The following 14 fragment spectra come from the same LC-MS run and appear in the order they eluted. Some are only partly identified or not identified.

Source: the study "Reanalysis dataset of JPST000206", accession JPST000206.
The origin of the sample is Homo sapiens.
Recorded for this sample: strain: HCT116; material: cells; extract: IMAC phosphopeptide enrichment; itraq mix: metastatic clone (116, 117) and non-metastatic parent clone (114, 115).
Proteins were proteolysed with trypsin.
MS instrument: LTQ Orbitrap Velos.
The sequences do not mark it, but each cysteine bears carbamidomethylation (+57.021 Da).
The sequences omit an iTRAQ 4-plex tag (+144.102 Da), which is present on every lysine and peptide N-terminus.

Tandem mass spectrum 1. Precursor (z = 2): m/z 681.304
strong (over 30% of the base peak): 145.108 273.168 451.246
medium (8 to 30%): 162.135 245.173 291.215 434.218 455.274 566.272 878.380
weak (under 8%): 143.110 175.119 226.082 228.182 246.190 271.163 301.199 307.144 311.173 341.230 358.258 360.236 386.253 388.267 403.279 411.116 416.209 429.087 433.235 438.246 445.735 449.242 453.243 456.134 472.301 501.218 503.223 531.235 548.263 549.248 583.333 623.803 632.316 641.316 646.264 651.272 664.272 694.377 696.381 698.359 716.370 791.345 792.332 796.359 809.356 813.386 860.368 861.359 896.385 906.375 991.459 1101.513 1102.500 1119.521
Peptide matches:
1) QLS(ph)QDDCK	near certain
Modified residues: phosphorylation on S3
Monoisotopic mass: 1360.5938 Da
Source protein: Microtubule-associated serine/threonine-protein kinase 2 (MAST2, Q6P0Q8)
Species: Homo sapiens
Fragment annotation: {"y1": 291.215, "y2": 451.246, "y3": 566.272, "y5": 809.356, "b1": 273.168, "b2": 386.253, "y2-H2O": 433.235, "y2-NH3": 434.218, "y3-H2O": 548.263, "y3-NH3": 549.248, "y5-H2O": 791.345, "y5-NH3": 792.332, "y6-H3PO4": 878.380, "y7-H3PO4": 991.459, "b3-H3PO4": 455.274, "b4-H3PO4": 583.333, "b5-H3PO4": 698.359, "b6-H3PO4": 813.386, "a1": 245.173, "a2": 358.258, "prec-H3PO4^2+": 632.316, "cleaved tag": 145.108}

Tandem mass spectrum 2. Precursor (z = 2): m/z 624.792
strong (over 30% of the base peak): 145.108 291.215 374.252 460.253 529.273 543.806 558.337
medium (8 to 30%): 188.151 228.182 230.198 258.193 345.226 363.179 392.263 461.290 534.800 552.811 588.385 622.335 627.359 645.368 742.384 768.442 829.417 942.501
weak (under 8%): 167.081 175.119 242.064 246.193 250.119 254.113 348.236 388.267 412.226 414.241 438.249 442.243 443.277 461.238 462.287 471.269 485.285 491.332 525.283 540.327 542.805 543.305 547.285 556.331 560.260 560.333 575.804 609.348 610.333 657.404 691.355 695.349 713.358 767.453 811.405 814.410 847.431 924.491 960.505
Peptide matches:
1) LSDS(ph)PSM(ox)K	near certain
Modified residues: phosphorylation on S4 and oxidation on M7
Monoisotopic mass: 1247.5712 Da
Source protein: Polymerase delta-interacting protein 3 (POLDIP3, Q9BY77)
Species: Homo sapiens
Fragment annotation: {"y1": 291.215, "y2": 438.249, "y3": 525.283, "y4": 622.335, "b1": 258.193, "b2": 345.226, "b3": 460.253, "y2-CH4SO": 374.252, "y4-CH4SO": 558.337, "y5-H3PO4": 691.355, "b3-H2O": 442.243, "b4-H3PO4": 529.273, "b6-H3PO4": 713.358, "a1": 230.198, "prec-H3PO4^2+": 575.804, "cleaved tag": 145.108}

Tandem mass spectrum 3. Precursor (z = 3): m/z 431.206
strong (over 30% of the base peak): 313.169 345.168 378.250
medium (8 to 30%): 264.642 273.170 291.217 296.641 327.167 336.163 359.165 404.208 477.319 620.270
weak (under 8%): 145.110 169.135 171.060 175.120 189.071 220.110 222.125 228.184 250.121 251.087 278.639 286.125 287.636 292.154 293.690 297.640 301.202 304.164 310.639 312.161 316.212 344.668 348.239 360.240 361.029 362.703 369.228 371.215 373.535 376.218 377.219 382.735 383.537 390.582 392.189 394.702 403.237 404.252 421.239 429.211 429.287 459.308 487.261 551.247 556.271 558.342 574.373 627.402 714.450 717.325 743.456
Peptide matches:
1) QMM(ox)S(ph)PVSK	very likely
Modified residues: oxidation on M3 and phosphorylation on S4
Monoisotopic mass: 1290.5957 Da
Source protein: Angiomotin-like protein 1 (AMOTL1, Q8IY63)
Species: Homo sapiens
Fragment annotation: {"y1": 291.217, "y2": 378.250, "y3": 477.319, "y4": 574.373, "b1": 273.170, "b2": 404.208, "b3": 551.247, "y2-H2O": 360.240, "y3-H2O": 459.308, "b4-H3PO4": 620.270, "b5-H3PO4": 717.325, "a2": 376.218, "cleaved tag": 145.110}

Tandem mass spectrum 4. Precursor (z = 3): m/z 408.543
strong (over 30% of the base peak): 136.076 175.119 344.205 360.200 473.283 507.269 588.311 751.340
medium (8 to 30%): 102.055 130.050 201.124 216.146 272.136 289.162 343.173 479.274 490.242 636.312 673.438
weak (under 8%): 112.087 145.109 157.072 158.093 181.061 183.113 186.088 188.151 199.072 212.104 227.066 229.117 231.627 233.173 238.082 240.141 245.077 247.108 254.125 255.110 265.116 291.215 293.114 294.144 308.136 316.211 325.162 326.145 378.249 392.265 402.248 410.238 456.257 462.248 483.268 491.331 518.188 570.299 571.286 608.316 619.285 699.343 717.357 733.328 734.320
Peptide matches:
1) AQYEDIANR	near certain
Modified residues: only the fixed ones
Monoisotopic mass: 1222.6064 Da
Fragment annotation: {"y1": 175.119, "y2": 289.162, "y3": 360.200, "y4": 473.283, "y5": 588.311, "y6": 717.357, "y7^3+": 294.144, "b1": 216.146, "b2": 344.205, "b3": 507.269, "b4": 636.312, "b5": 751.340, "y1-NH3": 158.093, "y2-NH3": 272.136, "y3-NH3": 343.173, "y4-NH3": 456.257, "y5-H2O": 570.299, "y5-NH3": 571.286, "y6-H2O": 699.343, "b3-NH3": 490.242, "b4-NH3": 619.285, "b5-H2O": 733.328, "b5-NH3": 734.320, "a1": 188.151, "a2": 316.211, "a3": 479.274, "a4": 608.316, "internal AN": 186.088, "internal DI-CO": 201.124, "internal ED-H2O": 227.066, "internal DI": 229.117, "internal ED": 245.077, "internal YE-CO": 265.116, "internal YE": 293.114, "imm. E": 102.055, "imm. R-NH3": 112.087, "imm. Y": 136.076, "cleaved tag": 145.109}

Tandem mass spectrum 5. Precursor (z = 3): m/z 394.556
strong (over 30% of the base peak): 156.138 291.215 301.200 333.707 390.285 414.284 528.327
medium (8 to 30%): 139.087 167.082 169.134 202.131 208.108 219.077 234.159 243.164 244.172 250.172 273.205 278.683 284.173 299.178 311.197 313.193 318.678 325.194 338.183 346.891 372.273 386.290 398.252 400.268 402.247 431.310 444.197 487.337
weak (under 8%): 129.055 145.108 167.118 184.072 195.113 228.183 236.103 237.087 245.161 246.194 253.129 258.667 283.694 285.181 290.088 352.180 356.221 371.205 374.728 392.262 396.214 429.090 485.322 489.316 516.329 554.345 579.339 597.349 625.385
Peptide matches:
1) GVLNS(ph)PVK	near certain
Modified residues: phosphorylation on S5
Monoisotopic mass: 1180.6461 Da
Source protein: Protein transport protein Sec24C (SEC24C, P53992)
Species: Homo sapiens
Fragment annotation: {"y1": 291.215, "y2": 390.285, "y3": 487.337, "y3^2+": 244.172, "b1": 202.131, "b2": 301.200, "b3": 414.284, "b4": 528.327, "y2-H2O": 372.273, "y4-H3PO4^2+": 278.683, "b5-H3PO4": 597.349, "a2": 273.205, "a3": 386.290, "cleaved tag": 145.108}

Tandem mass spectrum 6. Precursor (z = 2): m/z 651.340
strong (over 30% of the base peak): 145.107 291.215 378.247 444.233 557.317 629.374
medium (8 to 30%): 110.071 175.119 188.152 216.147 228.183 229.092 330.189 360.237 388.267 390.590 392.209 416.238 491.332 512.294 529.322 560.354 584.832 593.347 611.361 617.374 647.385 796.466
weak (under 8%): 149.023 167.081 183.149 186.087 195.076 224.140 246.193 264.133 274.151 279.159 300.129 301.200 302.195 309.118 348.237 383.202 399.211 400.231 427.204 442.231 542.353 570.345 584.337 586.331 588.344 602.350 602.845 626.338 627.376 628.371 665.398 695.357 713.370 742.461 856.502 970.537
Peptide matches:
1) ANNLSS(ph)LSK	very likely
2) ANNLS(ph)SLSK	long shot
Positional isomers that this scan does not fully resolve.
Modified residues: phosphorylation on S6
Monoisotopic mass: 1300.6632 Da
Source protein: Vesicle-trafficking protein SEC22b (SEC22B, O75396)
Species: Homo sapiens
Fragment annotation for the leading candidate: {"y1": 291.215, "y2": 378.247, "y3": 491.332, "b1": 216.147, "b2": 330.189, "b3": 444.233, "b4": 557.317, "y2-H2O": 360.237, "y4-H3PO4": 560.354, "y5-H3PO4": 647.385, "b3-NH3": 427.204, "b5-H2O": 626.338, "b6-H3PO4": 713.370, "a1": 188.152, "a2": 302.195, "a3": 416.238, "a4": 529.322, "prec-H3PO4^2+": 602.350, "internal NN": 229.092}

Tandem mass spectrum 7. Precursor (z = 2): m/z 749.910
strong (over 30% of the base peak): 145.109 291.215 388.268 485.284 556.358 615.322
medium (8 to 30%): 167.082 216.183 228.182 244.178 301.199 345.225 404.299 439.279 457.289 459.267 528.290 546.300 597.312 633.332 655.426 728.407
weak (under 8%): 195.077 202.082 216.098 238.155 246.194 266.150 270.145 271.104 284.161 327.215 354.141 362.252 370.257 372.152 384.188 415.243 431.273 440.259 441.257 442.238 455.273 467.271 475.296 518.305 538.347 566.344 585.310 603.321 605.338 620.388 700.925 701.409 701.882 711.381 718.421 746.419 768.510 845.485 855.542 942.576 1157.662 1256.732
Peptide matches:
1) VTNSSIVVS(ph)PK	near certain
Modified residues: phosphorylation on S9
Monoisotopic mass: 1497.8047 Da
Source protein: F-box only protein 6 (FBXO6, Q9NRD1)
Species: Homo sapiens
Fragment annotation: {"y1": 291.215, "y2": 388.268, "b1": 244.178, "b2": 345.225, "b3": 459.267, "b4": 546.300, "b5": 633.332, "b6": 746.419, "b7": 845.485, "y2-H2O": 370.257, "y3-H3PO4": 457.289, "y4-H3PO4": 556.358, "y5-H3PO4": 655.426, "y6-H3PO4": 768.510, "y7-H3PO4": 855.542, "y8-H3PO4": 942.576, "y10-H3PO4": 1157.662, "b2-H2O": 327.215, "b3-H2O": 441.257, "b3-NH3": 442.238, "b4-H2O": 528.290, "b5-H2O": 615.322, "b6-H2O": 728.407, "a1": 216.183, "a3": 431.273, "a4": 518.305, "a5": 605.338, "a6": 718.421, "prec-H3PO4^2+": 700.925, "internal NS": 202.082, "internal TN": 216.098, "cleaved tag": 145.109}

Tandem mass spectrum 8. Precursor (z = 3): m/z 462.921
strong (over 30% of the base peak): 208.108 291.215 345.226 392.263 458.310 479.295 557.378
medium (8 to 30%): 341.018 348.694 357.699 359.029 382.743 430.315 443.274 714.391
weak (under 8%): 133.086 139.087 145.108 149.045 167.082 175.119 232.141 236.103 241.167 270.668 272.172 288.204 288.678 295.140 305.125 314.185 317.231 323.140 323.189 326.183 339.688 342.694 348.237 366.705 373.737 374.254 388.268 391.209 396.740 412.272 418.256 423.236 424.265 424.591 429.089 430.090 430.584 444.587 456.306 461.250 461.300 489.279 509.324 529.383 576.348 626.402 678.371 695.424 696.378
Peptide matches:
1) SLLVSS(ph)PSTK	very likely
2) SLLVS(ph)SPSTK	long shot
Positional isomers that this scan does not fully resolve.
Modified residues: phosphorylation on S6
Monoisotopic mass: 1385.7411 Da
Source protein: Rho GTPase-activating protein 32 (ARHGAP32, A7KAX9)
Species: Homo sapiens
Fragment annotation for the leading candidate: {"y1": 291.215, "y2": 392.263, "y3": 479.295, "y4": 576.348, "y4^2+": 288.678, "b1": 232.141, "b2": 345.226, "b3": 458.310, "b4": 557.378, "y2-H2O": 374.254, "y5-H3PO4^2+": 323.189, "y6-H3PO4^2+": 366.705, "b5-H2O": 626.402, "a2": 317.231, "a3": 430.315, "a4": 529.383, "cleaved tag": 145.108}

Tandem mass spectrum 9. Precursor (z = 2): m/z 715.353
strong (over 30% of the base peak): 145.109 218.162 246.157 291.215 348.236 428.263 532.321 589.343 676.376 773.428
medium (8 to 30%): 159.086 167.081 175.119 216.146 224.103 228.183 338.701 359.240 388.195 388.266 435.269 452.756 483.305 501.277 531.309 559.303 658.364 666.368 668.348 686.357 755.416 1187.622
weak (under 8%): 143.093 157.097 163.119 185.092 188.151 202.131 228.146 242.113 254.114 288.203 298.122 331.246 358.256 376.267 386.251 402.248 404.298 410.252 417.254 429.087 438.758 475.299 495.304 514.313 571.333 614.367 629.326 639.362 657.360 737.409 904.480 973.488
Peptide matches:
1) TLS(ph)MPSGPSGK	near certain
Modified residues: phosphorylation on S3
Monoisotopic mass: 1428.6928 Da
Source protein: Guanine nucleotide exchange factor subunit RIC1 (RIC1, Q4ADV7)
Species: Homo sapiens
Fragment annotation: {"y1": 291.215, "y2": 348.236, "y3": 435.269, "y4": 532.321, "y5": 589.343, "y6": 676.376, "y7": 773.428, "b1": 246.157, "b2": 359.240, "y3-H2O": 417.254, "y4-H2O": 514.313, "y5-H2O": 571.333, "y6-H2O": 658.364, "y7-H2O": 755.416, "y9-H3PO4": 973.488, "b3-H3PO4": 428.263, "b4-H3PO4": 559.303, "a1": 218.162, "a2": 331.246, "prec-H3PO4^2+": 666.368, "internal PS-CO": 157.097, "internal PS-H2O": 167.081, "internal PS": 185.092, "internal PSG-H2O": 224.103, "internal PSG": 242.113, "cleaved tag": 145.109}

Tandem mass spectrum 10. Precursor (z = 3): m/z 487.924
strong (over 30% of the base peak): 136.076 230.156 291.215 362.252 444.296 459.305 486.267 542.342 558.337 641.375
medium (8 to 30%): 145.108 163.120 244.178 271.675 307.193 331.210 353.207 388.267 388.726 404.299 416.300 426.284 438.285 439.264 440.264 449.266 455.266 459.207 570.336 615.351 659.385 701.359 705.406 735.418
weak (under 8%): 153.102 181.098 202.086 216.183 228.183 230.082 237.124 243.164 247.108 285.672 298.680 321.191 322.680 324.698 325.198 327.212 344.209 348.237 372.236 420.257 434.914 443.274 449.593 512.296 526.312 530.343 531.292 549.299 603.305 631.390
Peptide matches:
1) VSLNTYT(ph)PAK	near certain
Modified residues: phosphorylation on T7
Monoisotopic mass: 1460.7520 Da
Source protein: Inositol hexakisphosphate and diphosphoinositol-pentakisphosphate kinase 2 (PPIP5K2, O43314)
Species: Homo sapiens
Fragment annotation: {"y1": 291.215, "y2": 362.252, "y3": 459.305, "y3^2+": 230.156, "b1": 244.178, "b2": 331.210, "b3": 444.296, "b4": 558.337, "b5": 659.385, "y4-H3PO4": 542.342, "y4-H3PO4^2+": 271.675, "y5-H3PO4": 705.406, "y5-H3PO4^2+": 353.207, "b3-H2O": 426.284, "b5-H2O": 641.375, "a1": 216.183, "a3": 416.300, "a4": 530.343, "a5": 631.390, "prec-H3PO4^3+": 455.266, "imm. Y": 136.076, "cleaved tag": 145.108}

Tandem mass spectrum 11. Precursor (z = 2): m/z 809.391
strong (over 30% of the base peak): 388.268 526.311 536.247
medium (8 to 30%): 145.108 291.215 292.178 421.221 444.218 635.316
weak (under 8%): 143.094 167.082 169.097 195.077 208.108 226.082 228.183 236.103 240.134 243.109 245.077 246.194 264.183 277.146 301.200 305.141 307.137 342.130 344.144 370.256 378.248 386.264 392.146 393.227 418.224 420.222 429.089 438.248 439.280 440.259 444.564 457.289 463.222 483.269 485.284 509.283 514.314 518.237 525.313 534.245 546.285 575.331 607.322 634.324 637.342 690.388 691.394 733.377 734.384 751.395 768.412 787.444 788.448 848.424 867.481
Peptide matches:
1) FEDVVNQSS(ph)PK	very likely
2) FEDVVNQS(ph)SPK	long shot
Positional isomers that this scan does not fully resolve.
Modified residues: phosphorylation on S9
Monoisotopic mass: 1616.7691 Da
Source protein: Nucleolysin TIAR (TIAL1, Q01085)
Species: Homo sapiens
Fragment annotation for the leading candidate: {"y1": 291.215, "y2": 388.268, "b1": 292.178, "b2": 421.221, "b3": 536.247, "b4": 635.316, "b5": 734.384, "b6": 848.424, "y2-H2O": 370.256, "y3-H3PO4": 457.289, "b3-H2O": 518.237, "a1": 264.183, "a2": 393.227, "a4": 607.322, "internal NQ": 243.109, "internal ED": 245.077, "internal EDV": 344.144, "cleaved tag": 145.108}

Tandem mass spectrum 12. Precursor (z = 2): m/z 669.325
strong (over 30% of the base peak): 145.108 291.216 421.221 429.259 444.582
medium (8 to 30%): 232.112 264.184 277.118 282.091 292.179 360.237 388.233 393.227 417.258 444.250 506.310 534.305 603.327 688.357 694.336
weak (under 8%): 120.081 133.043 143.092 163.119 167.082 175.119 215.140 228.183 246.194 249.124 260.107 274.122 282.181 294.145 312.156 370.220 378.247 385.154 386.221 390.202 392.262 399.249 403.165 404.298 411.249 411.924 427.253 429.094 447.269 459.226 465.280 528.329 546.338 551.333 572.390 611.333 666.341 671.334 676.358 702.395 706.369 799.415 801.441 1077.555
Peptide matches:
1) FEICVS(ph)SK	toss-up
2) FEICVSS(ph)K	toss-up
Positional isomers that this scan does not fully resolve.
Source protein: Endonuclease/exonuclease/phosphatase family domain-containing protein 1 (EEPD1, Q7L9B9)
Species: Homo sapiens
Fragment annotation for the leading candidate: {"y1": 291.216, "y2": 378.247, "b1": 292.179, "b2": 421.221, "b3": 534.305, "b4": 694.336, "y2-H2O": 360.237, "y3-H3PO4": 447.269, "y4-H3PO4": 546.338, "y5-H3PO4": 706.369, "a1": 264.184, "a2": 393.227, "a3": 506.310, "a4": 666.341, "internal EIC-H2O": 385.154, "internal EIC": 403.165, "imm. F": 120.081, "imm. C(cam)": 133.043, "cleaved tag": 145.108}

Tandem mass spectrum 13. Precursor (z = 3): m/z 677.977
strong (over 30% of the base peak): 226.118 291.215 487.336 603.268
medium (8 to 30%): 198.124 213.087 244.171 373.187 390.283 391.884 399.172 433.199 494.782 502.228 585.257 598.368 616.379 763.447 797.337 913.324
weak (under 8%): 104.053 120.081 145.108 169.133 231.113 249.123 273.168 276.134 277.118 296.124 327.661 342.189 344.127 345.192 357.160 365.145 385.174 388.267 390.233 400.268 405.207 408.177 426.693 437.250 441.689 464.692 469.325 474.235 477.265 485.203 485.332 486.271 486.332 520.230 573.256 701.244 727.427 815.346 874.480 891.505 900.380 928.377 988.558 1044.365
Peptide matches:
1) GACST(ph)PDMPQFEPVK	very likely
Modified residues: phosphorylation on T5
Monoisotopic mass: 2030.9086 Da
Source protein: Band 4.1-like protein 1 (EPB41L1, Q9H4G0)
Species: Homo sapiens
Fragment annotation: {"y1": 291.215, "y2": 390.283, "y3": 487.336, "y3^2+": 244.171, "y4": 616.379, "y5": 763.447, "y6": 891.505, "y7": 988.558, "y7^2+": 494.782, "b2": 273.168, "b3": 433.199, "b4": 520.230, "b5": 701.244, "b7": 913.324, "b8": 1044.365, "y3-H2O": 469.325, "y4-H2O": 598.368, "y6-NH3": 874.480, "y6-H2O^2+": 437.250, "y7-NH3^2+": 486.271, "b5-H3PO4": 603.268, "b7-H3PO4": 815.346, "a3": 405.207, "internal PQ-CO": 198.124, "internal PD": 213.087, "internal PQ": 226.118, "internal FE-CO": 249.123, "internal QF": 276.134, "internal FE": 277.118, "internal PDM": 344.127, "internal MPQ": 357.160, "internal PQF": 373.187, "internal PQFE": 502.228, "imm. M": 104.053, "imm. F": 120.081, "cleaved tag": 145.108}

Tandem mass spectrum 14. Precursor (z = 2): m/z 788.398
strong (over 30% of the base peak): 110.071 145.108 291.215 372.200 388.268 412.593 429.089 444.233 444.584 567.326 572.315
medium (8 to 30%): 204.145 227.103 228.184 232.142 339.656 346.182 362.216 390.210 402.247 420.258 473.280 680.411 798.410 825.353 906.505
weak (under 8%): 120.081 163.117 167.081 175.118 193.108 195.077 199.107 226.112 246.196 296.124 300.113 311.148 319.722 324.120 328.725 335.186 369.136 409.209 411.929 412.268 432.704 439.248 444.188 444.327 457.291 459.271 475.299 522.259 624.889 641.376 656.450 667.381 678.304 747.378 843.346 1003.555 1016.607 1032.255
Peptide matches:
1) SGTLS(ph)PEIFEK	near certain
Modified residues: phosphorylation on S5
Monoisotopic mass: 1574.7837 Da
Source protein: DNA polymerase zeta catalytic subunit (REV3L, O60673)
Species: Homo sapiens
Fragment annotation: {"y1": 291.215, "y2": 420.258, "y3": 567.326, "y4": 680.411, "y6": 906.505, "b1": 232.142, "b3": 390.210, "y2-H2O": 402.247, "b3-H2O": 372.200, "b5-H3PO4": 572.315, "b7-H3PO4": 798.410, "a1": 204.145, "a3": 362.216, "imm. F": 120.081, "cleaved tag": 145.108}